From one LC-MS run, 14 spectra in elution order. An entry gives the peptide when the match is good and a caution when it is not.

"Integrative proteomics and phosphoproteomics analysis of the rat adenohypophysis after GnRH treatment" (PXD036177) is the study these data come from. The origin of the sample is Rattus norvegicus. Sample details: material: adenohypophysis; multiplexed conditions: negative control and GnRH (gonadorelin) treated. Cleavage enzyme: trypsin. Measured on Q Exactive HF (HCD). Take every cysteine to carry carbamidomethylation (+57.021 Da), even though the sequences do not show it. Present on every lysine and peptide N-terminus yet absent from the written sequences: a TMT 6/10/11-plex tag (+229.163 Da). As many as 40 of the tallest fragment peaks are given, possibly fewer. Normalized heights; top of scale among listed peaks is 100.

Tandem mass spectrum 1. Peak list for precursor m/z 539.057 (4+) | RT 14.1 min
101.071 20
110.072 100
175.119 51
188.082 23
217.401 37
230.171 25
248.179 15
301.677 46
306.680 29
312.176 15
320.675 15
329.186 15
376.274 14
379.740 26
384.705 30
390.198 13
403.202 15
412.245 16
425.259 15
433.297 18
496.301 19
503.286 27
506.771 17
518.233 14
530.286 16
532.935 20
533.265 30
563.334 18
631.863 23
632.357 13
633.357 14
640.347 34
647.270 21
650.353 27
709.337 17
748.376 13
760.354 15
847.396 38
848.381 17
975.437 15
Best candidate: KQHICHIQGCGK, highly likely
Formula: C84[13C]12H160N25[15N]3O23S2
Theoretical neutral mass: 2152.1966 Da
Protein match: Transcription factor Sp1 (Sp1, Q01714)
Position in protein: 625-636
What each peak is: {"Imm-Q": 101.071, "Imm-H": 110.072, "whole tag": 230.171, "y(1)": 376.274, "y(2)": 433.297, "b(5) 2+": 563.334, "b(6) 2+": 631.863, "y(4)": 650.353}
Further peaks fit a co-eluting peptide: CIHQSLEDNNR/3 at m/z 538.93, with y(1) 175.119, y(3) 403.202, b(2) 503.286, y(4) 518.233, b(3) 640.347, y(5) 647.270, y(6) 760.354, y(7) 847.396

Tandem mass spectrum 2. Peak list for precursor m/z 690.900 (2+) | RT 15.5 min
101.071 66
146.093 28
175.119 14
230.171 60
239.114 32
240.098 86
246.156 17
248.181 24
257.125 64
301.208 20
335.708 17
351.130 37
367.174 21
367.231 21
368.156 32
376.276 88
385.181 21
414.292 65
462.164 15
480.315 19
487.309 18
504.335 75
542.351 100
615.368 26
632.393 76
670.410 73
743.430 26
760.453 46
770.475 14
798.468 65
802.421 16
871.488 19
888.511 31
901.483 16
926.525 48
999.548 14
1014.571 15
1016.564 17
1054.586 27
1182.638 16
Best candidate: HLVAGGGAGAVSR, highly likely
Formula: C56[13C]4H102N19[15N]O17
Theoretical neutral mass: 1379.7836 Da
Protein match: Mitochondrial adenyl nucleotide antiporter SLC25A25 (Slc25a25, Q8K3P6)
Position in protein: 189-201
What each peak is: {"y(1)": 175.119, "whole tag": 230.171, "b(1)": 367.231, "b(2)": 480.315, "y(10)": 802.421, "y(11)": 901.483, "y(12)": 1014.571}

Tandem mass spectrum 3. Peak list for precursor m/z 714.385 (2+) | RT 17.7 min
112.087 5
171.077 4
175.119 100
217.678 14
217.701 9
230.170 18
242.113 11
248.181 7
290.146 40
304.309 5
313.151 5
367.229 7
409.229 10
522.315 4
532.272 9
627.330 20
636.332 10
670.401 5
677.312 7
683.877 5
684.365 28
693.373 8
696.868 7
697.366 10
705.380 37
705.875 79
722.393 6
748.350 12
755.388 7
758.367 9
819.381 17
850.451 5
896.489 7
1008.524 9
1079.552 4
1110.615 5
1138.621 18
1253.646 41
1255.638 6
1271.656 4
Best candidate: HFRPELEDR, almost certain
Formula: C60[13C]4H99N18[15N]O18
Theoretical neutral mass: 1426.7520 Da
Protein match: NADH dehydrogenase [ubiquinone] flavoprotein 1, mitochondrial (Ndufv1, A0A8I6ALF5)
Position in protein: 441-449
What each peak is: {"Imm-R-NH3": 112.087, "y(1)": 175.119, "whole tag": 230.170, "y(2)": 290.146, "b(1)": 367.229, "y(4)": 532.272, "b(8) 2+": 627.330, "b(3)": 670.401, "prec-H2O 2+": 705.380, "prec-NH3 2+": 705.875, "y(6)": 758.367, "b(5)": 896.489, "b(7)": 1138.621, "b(8)": 1253.646}

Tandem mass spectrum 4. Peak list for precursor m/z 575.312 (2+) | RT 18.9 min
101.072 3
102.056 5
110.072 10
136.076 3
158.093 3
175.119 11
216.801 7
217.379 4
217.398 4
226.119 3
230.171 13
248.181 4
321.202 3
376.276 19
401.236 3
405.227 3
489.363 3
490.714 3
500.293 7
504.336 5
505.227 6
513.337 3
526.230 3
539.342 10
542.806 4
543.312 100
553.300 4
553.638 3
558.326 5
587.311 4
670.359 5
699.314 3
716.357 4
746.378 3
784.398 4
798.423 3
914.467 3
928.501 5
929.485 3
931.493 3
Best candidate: M(ox)EVEQLR, about even
What each peak is: {"Imm-Q": 101.072, "Imm-E": 102.056, "y(1)-NH3": 158.093, "y(1)": 175.119, "whole tag": 230.171, "prec-CH4SO 2+": 543.312, "b(3)-H2O": 587.311, "b(4)-CH4SO": 670.359, "b(4)-H2O": 716.357, "b(5)-CH4SO": 798.423}

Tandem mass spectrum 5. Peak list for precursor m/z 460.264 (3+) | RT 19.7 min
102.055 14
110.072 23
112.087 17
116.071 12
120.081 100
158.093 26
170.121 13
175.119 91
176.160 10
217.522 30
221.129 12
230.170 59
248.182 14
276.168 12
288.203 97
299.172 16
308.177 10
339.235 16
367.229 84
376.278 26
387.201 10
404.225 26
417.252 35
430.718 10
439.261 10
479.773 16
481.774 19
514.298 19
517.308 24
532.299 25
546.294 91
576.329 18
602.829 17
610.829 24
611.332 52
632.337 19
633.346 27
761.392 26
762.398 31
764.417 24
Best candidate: MKDEELR, highly likely
Formula: C53[13C]8H105N13[15N]2O18S
Theoretical neutral mass: 1377.7692 Da
What each peak is: {"Imm-E": 102.055, "Imm-R-NH3": 112.087, "y(1)-NH3": 158.093, "y(1)": 175.119, "whole tag": 230.170, "y(2)": 288.203, "y(3)": 417.252, "b(4) 2+": 481.774, "y(4)": 546.294, "b(6) 2+": 602.829}

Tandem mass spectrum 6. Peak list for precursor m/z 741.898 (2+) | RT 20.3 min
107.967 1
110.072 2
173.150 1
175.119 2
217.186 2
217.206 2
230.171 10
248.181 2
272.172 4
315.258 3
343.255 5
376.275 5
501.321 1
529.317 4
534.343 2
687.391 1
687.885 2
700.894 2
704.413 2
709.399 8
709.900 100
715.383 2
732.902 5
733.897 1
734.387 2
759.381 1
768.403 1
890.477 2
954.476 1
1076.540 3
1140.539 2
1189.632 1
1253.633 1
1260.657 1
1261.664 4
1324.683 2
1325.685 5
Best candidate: LGEGEGSM(ox)TK, highly likely
Formula: C56[13C]8H109N13[15N]2O22S
Theoretical neutral mass: 1481.7801 Da
What each peak is: {"whole tag": 230.171, "a(1)": 315.258, "b(1)": 343.255, "y(1)": 376.275, "a(3)": 501.321, "b(3)": 529.317, "a(5)": 687.391, "y(5)-CH4SO": 704.413, "prec-CH4SO 2+": 709.900, "b(5)": 715.383, "y(7)-CH4SO": 890.477, "y(7)": 954.476, "y(9)-CH4SO": 1076.540, "y(9)": 1140.539}

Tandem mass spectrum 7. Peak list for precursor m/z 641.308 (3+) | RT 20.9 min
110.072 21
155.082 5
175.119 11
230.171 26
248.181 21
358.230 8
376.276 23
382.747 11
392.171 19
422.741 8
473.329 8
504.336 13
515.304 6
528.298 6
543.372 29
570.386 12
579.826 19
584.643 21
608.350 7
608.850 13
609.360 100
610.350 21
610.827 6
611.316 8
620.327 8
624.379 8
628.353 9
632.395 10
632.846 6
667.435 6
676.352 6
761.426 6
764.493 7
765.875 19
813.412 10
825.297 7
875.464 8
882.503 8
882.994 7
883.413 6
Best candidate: SGRPEELVSCADCGR, about even
What each peak is: {"y(1)": 175.119, "whole tag": 230.171, "y(3)": 392.171, "b(4)-H2O": 609.360, "b(4)-NH3": 610.350, "b(12) 2+": 765.875, "y(7)": 825.297}

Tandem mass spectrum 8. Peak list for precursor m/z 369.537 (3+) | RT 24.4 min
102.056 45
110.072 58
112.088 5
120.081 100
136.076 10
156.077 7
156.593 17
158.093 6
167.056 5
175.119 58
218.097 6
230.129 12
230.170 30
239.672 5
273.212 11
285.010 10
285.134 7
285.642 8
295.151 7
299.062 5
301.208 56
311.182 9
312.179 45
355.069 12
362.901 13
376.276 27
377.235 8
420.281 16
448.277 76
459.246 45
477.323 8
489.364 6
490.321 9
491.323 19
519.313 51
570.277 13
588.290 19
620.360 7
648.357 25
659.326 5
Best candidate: AFAEFHR, almost certain
Formula: C49[13C]4H76N13[15N]O12
Theoretical neutral mass: 1105.5872 Da
What each peak is: {"Imm-E": 102.056, "Imm-H": 110.072, "Imm-R-NH3": 112.088, "Imm-F": 120.081, "y(2) 2+": 156.593, "y(1)-NH3": 158.093, "y(1)": 175.119, "y(3) 2+": 230.129, "whole tag": 230.170, "a(1)": 273.212, "int FH": 285.134, "y(4)-H2O 2+": 285.642, "y(2)-NH3": 295.151, "b(1)": 301.208, "y(2)": 312.179, "a(2)": 420.281, "b(2)": 448.277, "y(3)": 459.246, "a(3)": 491.323, "b(3)": 519.313, "y(4)-H2O": 570.277, "y(4)": 588.290, "a(4)": 620.360, "b(4)": 648.357, "y(5)": 659.326}

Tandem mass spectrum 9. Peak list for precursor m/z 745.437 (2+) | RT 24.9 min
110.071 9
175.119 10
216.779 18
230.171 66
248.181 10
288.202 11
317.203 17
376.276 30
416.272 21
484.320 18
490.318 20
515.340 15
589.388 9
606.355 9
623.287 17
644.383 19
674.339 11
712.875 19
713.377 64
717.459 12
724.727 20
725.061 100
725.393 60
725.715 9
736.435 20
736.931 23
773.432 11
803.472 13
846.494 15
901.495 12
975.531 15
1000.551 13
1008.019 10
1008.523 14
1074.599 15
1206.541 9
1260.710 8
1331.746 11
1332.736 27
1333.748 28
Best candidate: SVVEEQVNK, almost certain
Formula: C59[13C]8H114N14[15N]2O21
Theoretical neutral mass: 1488.8554 Da
Protein match: Cullin-7 (Cul7, D3ZEF4)
Position in protein: 1126-1134
What each peak is: {"whole tag": 230.171, "b(1)": 317.203, "y(1)": 376.276, "b(2)": 416.272, "y(2)": 490.318, "b(3)": 515.340, "y(3)": 589.388, "b(4)": 644.383, "prec-H2O 2+": 736.435, "prec-NH3 2+": 736.931, "b(5)": 773.432, "y(5)": 846.494, "b(6)": 901.495, "y(6)": 975.531, "b(7)": 1000.551, "y(7)": 1074.599}

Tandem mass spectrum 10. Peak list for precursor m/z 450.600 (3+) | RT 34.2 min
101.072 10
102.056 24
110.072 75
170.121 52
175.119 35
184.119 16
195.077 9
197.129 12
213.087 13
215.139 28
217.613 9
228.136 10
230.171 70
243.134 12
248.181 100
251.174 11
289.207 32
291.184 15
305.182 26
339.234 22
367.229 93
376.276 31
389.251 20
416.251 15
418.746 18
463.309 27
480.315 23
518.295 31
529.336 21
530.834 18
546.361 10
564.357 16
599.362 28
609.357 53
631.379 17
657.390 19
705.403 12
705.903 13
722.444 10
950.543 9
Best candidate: WLQETSK, highly likely
Formula: C56[13C]8H102N12[15N]2O17
Theoretical neutral mass: 1348.7756 Da
Protein match: Host cell factor 1 (Hcfc1, D3ZN95)
Position in protein: 2010-2016
What each peak is: {"Imm-Q": 101.072, "Imm-E": 102.056, "whole tag": 230.171, "y(1)": 376.276, "b(1)": 416.251, "y(2)": 463.309, "b(2)": 529.336, "y(3)": 564.357, "b(3)": 657.390}

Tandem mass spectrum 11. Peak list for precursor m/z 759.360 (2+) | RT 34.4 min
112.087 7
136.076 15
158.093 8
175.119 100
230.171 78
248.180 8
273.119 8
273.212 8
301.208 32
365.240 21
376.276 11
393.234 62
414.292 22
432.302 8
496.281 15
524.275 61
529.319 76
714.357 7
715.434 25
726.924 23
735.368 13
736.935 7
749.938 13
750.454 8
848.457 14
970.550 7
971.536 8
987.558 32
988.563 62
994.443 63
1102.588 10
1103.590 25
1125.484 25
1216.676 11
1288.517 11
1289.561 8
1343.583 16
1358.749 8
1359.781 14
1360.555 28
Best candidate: YMPGGLCGYDR, almost certain
Formula: C63[13C]4H101N16[15N]O19S2
Theoretical neutral mass: 1516.7006 Da
What each peak is: {"Imm-R-NH3": 112.087, "Imm-Y": 136.076, "y(1)-NH3": 158.093, "y(1)": 175.119, "whole tag": 230.171, "y(2)-NH3": 273.119, "a(1)": 365.240, "b(1)": 393.234, "a(2)": 496.281, "b(2)": 524.275, "b(5)": 735.368, "b(6)": 848.457, "y(9)": 994.443, "y(10)": 1125.484}

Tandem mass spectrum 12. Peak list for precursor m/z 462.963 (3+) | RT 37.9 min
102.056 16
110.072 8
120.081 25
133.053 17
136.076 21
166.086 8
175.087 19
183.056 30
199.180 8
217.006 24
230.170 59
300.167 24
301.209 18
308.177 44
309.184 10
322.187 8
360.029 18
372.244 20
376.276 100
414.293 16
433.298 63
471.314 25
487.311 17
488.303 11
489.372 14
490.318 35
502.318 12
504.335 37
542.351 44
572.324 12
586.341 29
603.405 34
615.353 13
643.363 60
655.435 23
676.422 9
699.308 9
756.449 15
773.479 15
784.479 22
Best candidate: ALQLEVQK, almost certain
Formula: C57[13C]8H113N13[15N]2O17
Theoretical neutral mass: 1385.8648 Da
Protein match: Kinectin 1 (Ktn1, A0A8I6A4W2)
Position in protein: 711-718
What each peak is: {"Imm-E": 102.056, "whole tag": 230.170, "b(1)": 301.209, "y(1)": 376.276, "b(2)": 414.293, "y(2)-NH3": 487.311, "y(2)": 504.335, "b(3)": 542.351, "y(3)": 603.405, "b(4)": 655.435, "b(5)": 784.479}

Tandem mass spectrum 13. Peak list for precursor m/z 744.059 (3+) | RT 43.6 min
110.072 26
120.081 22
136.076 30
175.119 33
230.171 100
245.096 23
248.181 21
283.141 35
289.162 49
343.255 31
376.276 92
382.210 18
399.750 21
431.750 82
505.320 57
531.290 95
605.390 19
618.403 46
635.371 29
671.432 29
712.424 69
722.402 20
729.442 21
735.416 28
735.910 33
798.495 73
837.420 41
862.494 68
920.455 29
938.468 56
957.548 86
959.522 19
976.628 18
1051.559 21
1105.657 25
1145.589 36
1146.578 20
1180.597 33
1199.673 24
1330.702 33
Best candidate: EIYSDTLESTPM(ox)LEK, almost certain
Formula: C92[13C]8H162N18[15N]2O34S
Theoretical neutral mass: 2229.1492 Da
Protein match: Inositol polyphosphate-5-phosphatase A (Inpp5a, D3ZZX1)
Position in protein: 134-148
What each peak is: {"Imm-Y": 136.076, "whole tag": 230.171, "y(1)": 376.276, "y(5)-CH4SO 2+": 399.750, "y(5) 2+": 431.750, "y(2)": 505.320, "y(3)": 618.403, "b(4)": 722.402, "y(5)-CH4SO": 798.495, "b(5)": 837.420, "y(5)": 862.494, "b(6)-H2O": 920.455, "b(6)": 938.468, "b(7)": 1051.559, "b(8)": 1180.597}

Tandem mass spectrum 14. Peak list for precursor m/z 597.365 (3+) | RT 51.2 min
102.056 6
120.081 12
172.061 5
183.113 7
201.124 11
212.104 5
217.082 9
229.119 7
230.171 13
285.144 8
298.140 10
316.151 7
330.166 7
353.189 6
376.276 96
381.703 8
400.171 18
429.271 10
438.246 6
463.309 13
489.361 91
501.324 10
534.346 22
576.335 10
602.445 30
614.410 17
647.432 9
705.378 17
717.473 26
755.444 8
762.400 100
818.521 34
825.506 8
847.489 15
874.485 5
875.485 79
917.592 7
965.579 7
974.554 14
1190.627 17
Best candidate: SALLPNPLELQLPR, highly likely
Formula: C79[13C]4H141N20[15N]O22
Theoretical neutral mass: 1789.0665 Da
Protein match: Phosphatidylinositol 3,4,5-trisphosphate 5-phosphatase 2 (Inppl1, Q9WVR3)
Position in protein: 1143-1156
What each peak is: {"Imm-E": 102.056, "whole tag": 230.171, "b(3)": 501.324, "b(4)": 614.410, "y(6)": 755.444, "b(6)": 825.506, "y(8)": 965.579}